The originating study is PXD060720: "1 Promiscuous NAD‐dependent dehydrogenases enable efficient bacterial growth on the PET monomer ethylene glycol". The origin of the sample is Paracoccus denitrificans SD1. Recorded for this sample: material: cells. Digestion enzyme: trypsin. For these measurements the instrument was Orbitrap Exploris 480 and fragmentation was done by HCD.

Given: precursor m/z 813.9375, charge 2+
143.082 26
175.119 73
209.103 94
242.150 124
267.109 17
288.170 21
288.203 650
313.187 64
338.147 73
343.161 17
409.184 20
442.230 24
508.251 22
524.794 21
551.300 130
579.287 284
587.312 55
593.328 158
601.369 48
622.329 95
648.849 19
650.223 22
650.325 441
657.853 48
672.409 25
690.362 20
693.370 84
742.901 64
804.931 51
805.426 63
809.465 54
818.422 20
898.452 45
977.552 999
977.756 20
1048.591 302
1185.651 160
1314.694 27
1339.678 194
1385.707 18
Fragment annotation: 977.552 is y9, 288.203 is y2, 650.325 is b7, 1048.591 is y10, 579.287 is b6, 1339.678 is b14, 1185.651 is y11, 593.328 is y11(2+), 242.150 is b3, 622.329 is a7, 209.103 is internal-HA, 693.370 is y13(2+), 338.147 is internal-AEH, 175.119 is y1, 313.187 is b4, 742.901 is y14(2+), 805.426 is precursor-17(2+), 809.465 is y7, 804.931 is precursor-18(2+), 657.853 is y12(2+), 601.369 is y5, 1314.694 is y12, 143.082 is b2, 672.409 is y6, 442.230 is b5, 524.794 is y10(2+), 409.184 is internal-AEHA, 818.422 is b9, 648.849 is y12-18(2+), 267.109 is internal-EH
Call: AAVAEHAPAHAVVDLR, 99%
Modified residues: none; Calculated monoisotopic mass: 1625.8638 Da; Precursor error: -2.1 ppm; Matched intensity: 92%; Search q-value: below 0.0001; Protein's organism: Paracoccus denitrificans